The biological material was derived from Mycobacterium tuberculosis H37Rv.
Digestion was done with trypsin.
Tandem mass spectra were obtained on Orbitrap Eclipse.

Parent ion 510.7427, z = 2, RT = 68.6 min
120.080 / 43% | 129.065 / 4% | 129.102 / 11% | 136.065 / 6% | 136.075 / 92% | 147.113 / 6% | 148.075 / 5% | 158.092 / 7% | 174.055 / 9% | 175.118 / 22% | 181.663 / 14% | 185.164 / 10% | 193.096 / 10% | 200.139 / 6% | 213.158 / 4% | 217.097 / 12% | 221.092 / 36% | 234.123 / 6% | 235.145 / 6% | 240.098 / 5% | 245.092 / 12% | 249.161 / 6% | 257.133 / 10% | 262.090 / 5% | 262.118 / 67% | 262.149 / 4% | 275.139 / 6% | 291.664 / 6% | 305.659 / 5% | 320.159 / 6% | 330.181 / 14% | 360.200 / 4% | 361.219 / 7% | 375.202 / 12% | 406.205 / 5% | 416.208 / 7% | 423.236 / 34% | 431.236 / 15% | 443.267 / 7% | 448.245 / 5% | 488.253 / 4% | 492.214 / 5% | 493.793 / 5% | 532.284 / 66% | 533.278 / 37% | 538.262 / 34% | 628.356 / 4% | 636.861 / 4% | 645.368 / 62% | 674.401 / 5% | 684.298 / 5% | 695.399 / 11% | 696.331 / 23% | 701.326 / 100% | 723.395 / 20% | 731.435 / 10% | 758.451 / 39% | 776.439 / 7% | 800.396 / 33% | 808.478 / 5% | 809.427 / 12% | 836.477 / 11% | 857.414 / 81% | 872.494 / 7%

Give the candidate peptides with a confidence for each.
YGVYDFTR
Chance of being right: 99%

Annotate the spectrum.
imm(F): 120.080
imm(Y): 136.075
y1-NH3: 158.092
y1: 175.118
a2: 193.096
b2: 221.092
b3: 320.159
y3-NH3: 406.205
y3: 423.236
y4: 538.262
y5-NH3: 684.298
y5: 701.326
y6: 800.396
y7: 857.414

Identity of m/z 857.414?
The peak at m/z 857.414 is assigned to y7, which represents the last 7 residues (GVYDFTR), charge 1+.

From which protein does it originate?
Probable carboxylic ester hydrolase LipM (lipM, Q50681), residues 297 to 304.